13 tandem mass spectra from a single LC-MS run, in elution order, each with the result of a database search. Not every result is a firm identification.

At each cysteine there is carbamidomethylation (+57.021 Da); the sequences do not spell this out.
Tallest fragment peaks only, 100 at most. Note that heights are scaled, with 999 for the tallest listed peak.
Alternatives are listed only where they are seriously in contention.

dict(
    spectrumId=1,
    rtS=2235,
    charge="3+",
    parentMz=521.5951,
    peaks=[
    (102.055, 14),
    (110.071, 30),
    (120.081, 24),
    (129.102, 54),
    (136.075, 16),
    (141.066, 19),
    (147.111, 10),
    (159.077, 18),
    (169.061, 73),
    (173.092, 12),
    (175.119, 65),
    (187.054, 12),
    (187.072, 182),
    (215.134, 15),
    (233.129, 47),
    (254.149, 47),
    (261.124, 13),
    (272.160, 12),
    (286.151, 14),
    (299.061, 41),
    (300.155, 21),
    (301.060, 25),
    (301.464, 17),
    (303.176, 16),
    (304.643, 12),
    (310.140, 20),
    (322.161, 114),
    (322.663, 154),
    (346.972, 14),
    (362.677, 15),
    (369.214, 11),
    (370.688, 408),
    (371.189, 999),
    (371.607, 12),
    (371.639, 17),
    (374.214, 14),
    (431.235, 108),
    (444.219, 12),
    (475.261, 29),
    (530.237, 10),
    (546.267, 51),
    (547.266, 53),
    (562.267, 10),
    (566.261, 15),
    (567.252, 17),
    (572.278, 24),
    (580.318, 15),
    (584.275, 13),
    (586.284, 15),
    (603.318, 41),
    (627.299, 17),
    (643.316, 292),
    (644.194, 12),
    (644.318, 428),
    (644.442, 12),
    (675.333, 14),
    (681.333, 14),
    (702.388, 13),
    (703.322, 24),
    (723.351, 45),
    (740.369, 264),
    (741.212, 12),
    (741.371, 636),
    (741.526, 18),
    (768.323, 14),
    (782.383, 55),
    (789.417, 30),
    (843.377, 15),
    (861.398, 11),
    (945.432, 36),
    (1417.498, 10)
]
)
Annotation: 102.055 [immonium E], 175.119 [y1], 286.151 [y2-NH3], 303.176 [y2], 374.214 [y3], 444.219 [b4], 475.261 [y4], 572.278 [b5], 603.318 [y5], 702.388 [y6], 703.322 [b6], 789.417 [y7], 843.377 [b8-H2O]
Peptide matches:
1) SRAEQMASVQTAQR (confidence 90%)
Molecular formula: C61H107N23O23S
Share of listed intensity explained: 6%
Measured neutral mass: 1561.763 Da
Likely also present: EGIPPDQQR (2+, m/z 520.26): 187.072 [b2], 300.155 [b3], 431.235 [y3], 643.316 [y5], 740.369 [y6]

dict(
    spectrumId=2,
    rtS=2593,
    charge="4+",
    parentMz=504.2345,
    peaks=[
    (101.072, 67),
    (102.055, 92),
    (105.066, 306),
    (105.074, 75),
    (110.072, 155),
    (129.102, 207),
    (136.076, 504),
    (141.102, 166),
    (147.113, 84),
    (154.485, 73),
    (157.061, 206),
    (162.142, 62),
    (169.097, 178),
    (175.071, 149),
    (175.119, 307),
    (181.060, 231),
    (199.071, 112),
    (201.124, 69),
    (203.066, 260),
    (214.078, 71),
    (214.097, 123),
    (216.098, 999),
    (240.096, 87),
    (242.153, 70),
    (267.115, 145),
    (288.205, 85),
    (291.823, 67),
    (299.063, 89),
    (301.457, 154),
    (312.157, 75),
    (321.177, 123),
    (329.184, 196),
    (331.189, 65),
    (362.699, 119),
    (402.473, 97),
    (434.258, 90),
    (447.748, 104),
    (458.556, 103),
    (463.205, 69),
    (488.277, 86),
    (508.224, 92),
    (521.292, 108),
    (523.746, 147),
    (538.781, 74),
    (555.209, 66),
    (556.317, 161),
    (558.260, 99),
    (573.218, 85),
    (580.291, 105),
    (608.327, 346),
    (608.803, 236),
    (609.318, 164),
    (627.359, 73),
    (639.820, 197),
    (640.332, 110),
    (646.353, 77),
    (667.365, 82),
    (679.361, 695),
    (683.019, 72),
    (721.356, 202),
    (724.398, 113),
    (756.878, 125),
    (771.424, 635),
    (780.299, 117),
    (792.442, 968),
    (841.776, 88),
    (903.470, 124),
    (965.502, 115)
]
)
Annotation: 101.072 [immonium Q], 110.072 [immonium H], 136.076 [immonium Y], 175.071 [a2], 175.119 [y1], 203.066 [b2], 555.209 [b6-H2O], 573.218 [b6], 639.820 [y11++], 721.356 [y12++], 756.878 [y13++], 771.424 [y6], 965.502 [y8]
Peptide matches:
1) SDSDPAYGQQGHPNAWKR (confidence 90%)
Molecular formula: C86H124N28O29
Share of listed intensity explained: 24%
Measured neutral mass: 2012.909 Da

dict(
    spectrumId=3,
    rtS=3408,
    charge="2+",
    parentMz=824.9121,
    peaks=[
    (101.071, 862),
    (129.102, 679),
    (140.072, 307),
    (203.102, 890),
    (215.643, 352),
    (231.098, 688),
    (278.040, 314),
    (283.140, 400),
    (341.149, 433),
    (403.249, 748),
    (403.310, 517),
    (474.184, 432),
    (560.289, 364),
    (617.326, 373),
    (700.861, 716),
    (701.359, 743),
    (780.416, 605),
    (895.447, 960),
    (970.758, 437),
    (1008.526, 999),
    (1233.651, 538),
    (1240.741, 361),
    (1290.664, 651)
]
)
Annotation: 101.071 [immonium Q], 129.102 [y1-H2O], 203.102 [a2], 231.098 [b2], 283.140 [int. QGP], 341.149 [b3-H2O], 474.184 [int. DETQ], 560.289 [y9-NH3++], 617.326 [y10++], 700.861 [y12-H2O++], 701.359 [y12-NH3++], 780.416 [y6], 895.447 [y7], 1008.526 [y8], 1233.651 [y10], 1290.664 [y11]
Peptide matches:
1) TEQGPQIDETQFKK (confidence 90%)
Molecular formula: C71H113N19O26
Share of listed intensity explained: 77%
Measured neutral mass: 1647.810 Da

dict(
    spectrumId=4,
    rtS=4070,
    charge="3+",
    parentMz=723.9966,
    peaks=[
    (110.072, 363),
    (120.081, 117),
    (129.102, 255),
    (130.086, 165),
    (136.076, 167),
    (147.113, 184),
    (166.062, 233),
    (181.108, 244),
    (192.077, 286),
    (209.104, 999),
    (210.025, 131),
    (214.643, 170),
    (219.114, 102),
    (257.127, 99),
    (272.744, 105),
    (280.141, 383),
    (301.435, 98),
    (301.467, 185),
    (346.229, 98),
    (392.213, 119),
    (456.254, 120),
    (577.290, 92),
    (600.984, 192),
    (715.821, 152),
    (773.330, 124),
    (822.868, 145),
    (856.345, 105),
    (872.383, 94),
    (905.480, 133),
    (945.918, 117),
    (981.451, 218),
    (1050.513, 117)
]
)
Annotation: 110.072 [immonium H], 120.081 [immonium F], 129.102 [y1-H2O], 130.086 [y1-NH3], 136.076 [immonium Y], 147.113 [y1], 181.108 [a2], 209.104 [b2], 219.114 [int. AF], 280.141 [b3], 392.213 [y4], 715.821 [y12++], 773.330 [y13++], 822.868 [y14++], 945.918 [y16++], 981.451 [y17++], 1050.513 [y9-H2O]
Peptide matches:
1) AHAFVVDCSDREDIYSSAK (confidence 90%)
Molecular formula: C92H140N26O33S
Share of listed intensity explained: 65%
Measured neutral mass: 2168.968 Da

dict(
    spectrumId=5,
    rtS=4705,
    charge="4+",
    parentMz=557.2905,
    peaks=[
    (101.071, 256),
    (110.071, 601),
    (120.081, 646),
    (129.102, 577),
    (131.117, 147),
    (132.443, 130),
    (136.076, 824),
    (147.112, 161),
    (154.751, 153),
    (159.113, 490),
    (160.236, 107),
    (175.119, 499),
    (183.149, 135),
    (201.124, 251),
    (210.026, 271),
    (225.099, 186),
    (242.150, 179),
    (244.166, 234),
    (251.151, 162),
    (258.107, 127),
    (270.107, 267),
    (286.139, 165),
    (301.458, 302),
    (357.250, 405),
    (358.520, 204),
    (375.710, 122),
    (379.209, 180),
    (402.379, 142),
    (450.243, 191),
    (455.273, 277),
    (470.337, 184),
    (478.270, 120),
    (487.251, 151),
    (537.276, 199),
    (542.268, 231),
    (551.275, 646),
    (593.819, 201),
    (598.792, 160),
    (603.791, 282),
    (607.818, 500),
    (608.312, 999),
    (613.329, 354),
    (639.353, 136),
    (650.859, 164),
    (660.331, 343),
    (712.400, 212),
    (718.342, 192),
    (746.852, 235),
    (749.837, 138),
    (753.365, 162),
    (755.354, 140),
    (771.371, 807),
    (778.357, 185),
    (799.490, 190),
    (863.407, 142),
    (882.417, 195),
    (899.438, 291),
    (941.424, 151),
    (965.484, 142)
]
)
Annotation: 101.071 [immonium Q], 110.071 [immonium H], 120.081 [immonium F], 136.076 [immonium Y], 175.119 [y1], 225.099 [b2], 242.150 [int. LQ], 270.107 [int. PDG], 286.139 [int. DGL], 379.209 [y3], 450.243 [y4], 542.268 [b11-H2O++], 551.275 [b11++], 607.818 [b12++], 608.312 [y6], 639.353 [y12-H2O++], 753.365 [y7-H2O], 771.371 [y7], 882.417 [y8-NH3], 899.438 [y8]
Peptide matches:
1) HSASHAKPDGLILQYGTAGFR (confidence 90%)
Molecular formula: C99H152N30O29
Share of listed intensity explained: 49%
Measured neutral mass: 2225.133 Da

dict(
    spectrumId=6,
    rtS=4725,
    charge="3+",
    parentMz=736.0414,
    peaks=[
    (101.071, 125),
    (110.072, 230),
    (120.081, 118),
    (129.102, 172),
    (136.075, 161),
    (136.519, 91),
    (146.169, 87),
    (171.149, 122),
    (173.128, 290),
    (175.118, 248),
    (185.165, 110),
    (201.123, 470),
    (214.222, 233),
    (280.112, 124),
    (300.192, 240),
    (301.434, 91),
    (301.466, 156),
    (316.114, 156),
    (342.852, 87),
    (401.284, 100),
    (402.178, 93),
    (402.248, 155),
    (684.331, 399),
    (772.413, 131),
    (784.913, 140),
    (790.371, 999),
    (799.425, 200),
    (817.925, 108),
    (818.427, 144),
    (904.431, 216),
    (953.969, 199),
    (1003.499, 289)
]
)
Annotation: 110.072 [immonium H], 173.128 [a2], 175.118 [y1], 201.123 [b2], 300.192 [b3], 684.331 [y12++], 790.371 [y14++], 904.431 [y16++], 953.969 [y17++], 1003.499 [y18++]
Peptide matches:
1) SIVVIDPDSGRELSPEEAHR (confidence 90%)
Molecular formula: C93H152N28O34
Share of listed intensity explained: 55%
Measured neutral mass: 2205.102 Da

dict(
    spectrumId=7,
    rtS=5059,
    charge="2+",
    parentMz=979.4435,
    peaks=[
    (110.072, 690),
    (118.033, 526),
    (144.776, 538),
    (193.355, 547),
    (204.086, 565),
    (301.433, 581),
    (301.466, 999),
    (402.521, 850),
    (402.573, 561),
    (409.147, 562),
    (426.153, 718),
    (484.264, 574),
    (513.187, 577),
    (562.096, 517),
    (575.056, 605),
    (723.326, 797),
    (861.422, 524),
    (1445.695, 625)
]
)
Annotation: 110.072 [immonium H], 426.153 [b3], 513.187 [b4], 723.326 [b6], 1445.695 [y12]
Peptide matches:
1) CQHSPISYTETFCISK (confidence 60%)
Measured neutral mass: 1956.872 Da

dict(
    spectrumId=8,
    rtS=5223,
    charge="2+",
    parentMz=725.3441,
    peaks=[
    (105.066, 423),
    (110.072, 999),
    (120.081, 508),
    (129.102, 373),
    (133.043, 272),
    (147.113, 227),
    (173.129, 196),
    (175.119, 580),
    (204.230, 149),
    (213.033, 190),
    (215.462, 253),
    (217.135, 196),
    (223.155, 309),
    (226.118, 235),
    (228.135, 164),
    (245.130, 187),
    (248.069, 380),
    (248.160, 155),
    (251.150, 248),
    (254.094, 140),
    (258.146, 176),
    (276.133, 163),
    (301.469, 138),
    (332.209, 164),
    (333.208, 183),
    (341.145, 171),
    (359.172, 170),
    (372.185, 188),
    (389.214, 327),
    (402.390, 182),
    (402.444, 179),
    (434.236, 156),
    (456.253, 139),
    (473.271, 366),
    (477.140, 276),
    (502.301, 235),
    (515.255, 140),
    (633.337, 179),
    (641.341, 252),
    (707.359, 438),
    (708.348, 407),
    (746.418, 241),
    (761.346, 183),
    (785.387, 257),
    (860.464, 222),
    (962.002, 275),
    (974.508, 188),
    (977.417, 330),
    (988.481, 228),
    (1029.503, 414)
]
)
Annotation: 129.102 [y1-H2O], 133.043 [immonium C(cam)], 147.113 [y1], 248.069 [b2], 258.146 [y2-NH3], 372.185 [y3-NH3], 389.214 [y3], 477.140 [b4], 502.301 [y4], 633.337 [y5], 746.418 [y6], 860.464 [y7]
Peptide matches:
1) SCNDLNLMLNQK (confidence 99%)
Molecular formula: C58H100N18O21S2
Share of listed intensity explained: 24%
Measured neutral mass: 1448.674 Da

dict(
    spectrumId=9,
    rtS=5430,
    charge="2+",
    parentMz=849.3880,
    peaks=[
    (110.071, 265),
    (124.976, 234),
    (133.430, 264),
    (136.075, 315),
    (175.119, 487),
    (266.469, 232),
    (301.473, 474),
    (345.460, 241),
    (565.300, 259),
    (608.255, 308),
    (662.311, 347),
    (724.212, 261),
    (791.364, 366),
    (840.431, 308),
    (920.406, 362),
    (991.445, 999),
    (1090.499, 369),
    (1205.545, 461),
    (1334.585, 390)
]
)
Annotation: 136.075 [immonium Y], 175.119 [y1], 608.255 [b5], 791.364 [y7], 920.406 [y8], 991.445 [y9], 1205.545 [y11], 1334.585 [y12]
Peptide matches:
1) YSLEDVAEASEQSNR (confidence 99%)
Molecular formula: C69H108N20O30
Share of listed intensity explained: 53%
Measured neutral mass: 1696.761 Da

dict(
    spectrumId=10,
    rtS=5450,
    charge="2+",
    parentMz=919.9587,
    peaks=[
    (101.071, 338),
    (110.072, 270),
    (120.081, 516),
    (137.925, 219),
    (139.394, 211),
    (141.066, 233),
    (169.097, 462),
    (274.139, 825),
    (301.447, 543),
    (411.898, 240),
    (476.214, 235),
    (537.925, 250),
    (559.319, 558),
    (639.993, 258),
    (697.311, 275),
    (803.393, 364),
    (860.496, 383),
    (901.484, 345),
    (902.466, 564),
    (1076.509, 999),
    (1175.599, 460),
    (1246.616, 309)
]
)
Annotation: 120.081 [immonium F], 274.139 [int. VSS], 559.319 [y5], 803.393 [y7], 902.466 [y8], 1076.509 [y10], 1175.599 [y11], 1246.616 [y12]
Peptide matches:
1) VTFGSTAVSSVEDTPVSR (confidence 90%)
Molecular formula: C78H127N21O30
Share of listed intensity explained: 52%
Measured neutral mass: 1837.903 Da

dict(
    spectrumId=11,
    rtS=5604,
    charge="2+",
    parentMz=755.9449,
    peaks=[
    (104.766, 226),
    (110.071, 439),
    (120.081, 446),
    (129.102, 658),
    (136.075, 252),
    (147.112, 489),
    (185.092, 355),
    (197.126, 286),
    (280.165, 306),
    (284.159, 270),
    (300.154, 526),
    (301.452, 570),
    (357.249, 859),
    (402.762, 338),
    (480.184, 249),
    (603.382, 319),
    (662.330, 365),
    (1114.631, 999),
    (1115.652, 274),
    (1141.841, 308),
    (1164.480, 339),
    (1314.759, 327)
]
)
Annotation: 129.102 [y1-H2O], 147.112 [y1], 197.126 [b2], 284.159 [b3], 603.382 [y6], 1114.631 [y11], 1314.759 [y13]
Peptide matches:
1) VPSLPDVTVTLGGKK (confidence 90%)
Molecular formula: C68H119N17O21
Share of listed intensity explained: 36%
Measured neutral mass: 1509.875 Da

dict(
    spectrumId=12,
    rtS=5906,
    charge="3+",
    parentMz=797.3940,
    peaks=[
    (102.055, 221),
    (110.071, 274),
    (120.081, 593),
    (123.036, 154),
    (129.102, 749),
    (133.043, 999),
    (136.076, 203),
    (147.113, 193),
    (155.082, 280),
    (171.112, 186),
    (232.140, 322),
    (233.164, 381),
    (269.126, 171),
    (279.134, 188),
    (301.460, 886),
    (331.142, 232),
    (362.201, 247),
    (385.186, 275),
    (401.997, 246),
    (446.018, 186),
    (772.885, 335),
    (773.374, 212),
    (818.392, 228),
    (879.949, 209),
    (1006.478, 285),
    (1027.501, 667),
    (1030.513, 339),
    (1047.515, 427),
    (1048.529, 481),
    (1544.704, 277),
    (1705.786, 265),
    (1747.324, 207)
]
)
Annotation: 102.055 [immonium E], 120.081 [immonium F], 129.102 [y1-H2O], 133.043 [immonium C(cam)], 136.076 [immonium Y], 147.113 [y1], 171.112 [b2], 331.142 [b3], 362.201 [y4], 772.885 [y14++], 879.949 [y16++], 1006.478 [b18-NH3++], 1027.501 [y10], 1030.513 [y19++]
Peptide matches:
1) LGCPGFTLPEYKPNPVEEGASK (confidence 90%)
Molecular formula: C107H164N26O34S
Share of listed intensity explained: 50%
Measured neutral mass: 2389.160 Da

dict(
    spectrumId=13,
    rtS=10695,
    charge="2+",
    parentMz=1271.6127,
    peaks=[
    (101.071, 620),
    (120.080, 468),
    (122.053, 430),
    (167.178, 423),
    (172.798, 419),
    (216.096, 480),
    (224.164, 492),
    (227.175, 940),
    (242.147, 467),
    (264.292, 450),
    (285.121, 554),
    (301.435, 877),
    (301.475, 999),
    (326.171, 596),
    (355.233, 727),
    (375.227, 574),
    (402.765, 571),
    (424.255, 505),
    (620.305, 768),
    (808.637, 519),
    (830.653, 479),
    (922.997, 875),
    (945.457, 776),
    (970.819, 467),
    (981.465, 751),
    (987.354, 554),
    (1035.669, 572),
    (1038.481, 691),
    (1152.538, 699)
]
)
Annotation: 101.071 [immonium Q], 120.080 [immonium F], 227.175 [b2], 326.171 [int. PEV], 355.233 [b3], 375.227 [y3], 424.255 [b4-H2O], 620.305 [y5], 981.465 [y8], 1038.481 [y9]
Peptide matches:
1) ILQSSPEVGYDAMLGDFVNMVEK (confidence 90%)
Molecular formula: C112H176N26O37S2
Share of listed intensity explained: 37%
Measured neutral mass: 2541.211 Da

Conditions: Source species: Sus scrofa domesticus. Digestion enzyme: trypsin. The measurements used Q Exactive HF as the mass spectrometer and HCD for fragmentation.